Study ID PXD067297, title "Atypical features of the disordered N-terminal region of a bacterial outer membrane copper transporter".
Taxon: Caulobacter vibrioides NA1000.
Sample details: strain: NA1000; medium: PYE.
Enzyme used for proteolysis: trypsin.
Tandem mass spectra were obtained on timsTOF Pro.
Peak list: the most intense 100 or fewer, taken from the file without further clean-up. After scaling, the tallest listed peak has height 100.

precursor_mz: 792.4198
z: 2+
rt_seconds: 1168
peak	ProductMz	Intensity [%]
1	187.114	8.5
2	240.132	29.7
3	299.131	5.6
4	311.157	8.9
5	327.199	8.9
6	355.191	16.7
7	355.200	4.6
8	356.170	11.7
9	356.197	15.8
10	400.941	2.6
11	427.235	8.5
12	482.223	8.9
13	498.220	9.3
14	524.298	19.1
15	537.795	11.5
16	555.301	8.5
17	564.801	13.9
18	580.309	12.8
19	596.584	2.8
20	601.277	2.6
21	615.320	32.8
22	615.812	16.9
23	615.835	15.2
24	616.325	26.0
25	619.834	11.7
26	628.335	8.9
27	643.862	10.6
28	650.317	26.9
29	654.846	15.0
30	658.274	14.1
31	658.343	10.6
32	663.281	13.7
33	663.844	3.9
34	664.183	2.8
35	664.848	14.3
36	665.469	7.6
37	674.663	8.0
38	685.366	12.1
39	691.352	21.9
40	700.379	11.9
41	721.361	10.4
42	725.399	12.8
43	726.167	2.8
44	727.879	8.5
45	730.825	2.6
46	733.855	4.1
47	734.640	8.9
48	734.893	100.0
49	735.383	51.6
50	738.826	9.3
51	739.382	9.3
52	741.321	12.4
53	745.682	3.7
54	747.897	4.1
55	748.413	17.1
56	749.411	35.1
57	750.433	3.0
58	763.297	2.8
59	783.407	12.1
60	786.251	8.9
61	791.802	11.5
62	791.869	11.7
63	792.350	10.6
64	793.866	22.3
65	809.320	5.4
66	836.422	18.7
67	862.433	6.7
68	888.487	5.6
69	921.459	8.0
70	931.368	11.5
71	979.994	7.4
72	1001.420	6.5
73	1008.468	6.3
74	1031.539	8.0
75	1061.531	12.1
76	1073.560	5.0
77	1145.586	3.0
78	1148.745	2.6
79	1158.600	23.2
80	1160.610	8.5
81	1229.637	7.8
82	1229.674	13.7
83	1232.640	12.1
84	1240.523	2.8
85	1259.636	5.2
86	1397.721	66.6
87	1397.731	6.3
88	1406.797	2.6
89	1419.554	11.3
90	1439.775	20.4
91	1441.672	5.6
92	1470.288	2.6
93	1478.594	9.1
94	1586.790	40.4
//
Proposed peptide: RPAPTPQPGQQAPAAP (confidence 99%)
PTMs: none
Formula: C69H110N22O21
Theoretical neutral mass: 1582.8216 Da
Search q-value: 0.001
Protein match: Bactofilin B BacB (bacB, A0A0H3CDZ6)
Residues: 144-159
Taxon: Caulobacter vibrioides
Peptide ends: one end was not made by the enzyme
Residues the ladder does not order: R1-A3, P4-T5, P6-Q7, G9-Q11
Assigned peaks: 240.132: y3-H2O, 355.200: y4, 615.320: b12^2, 654.846: b13-H2O^2, 663.844: b13^2, 734.893: b15^2, 739.382: y8, 748.413: b7, 783.407: prec-H2O^2, 836.422: y9, 1061.531: y11, 1158.600: b11, 1229.637: b12, 1259.636: y13, 1397.731: b14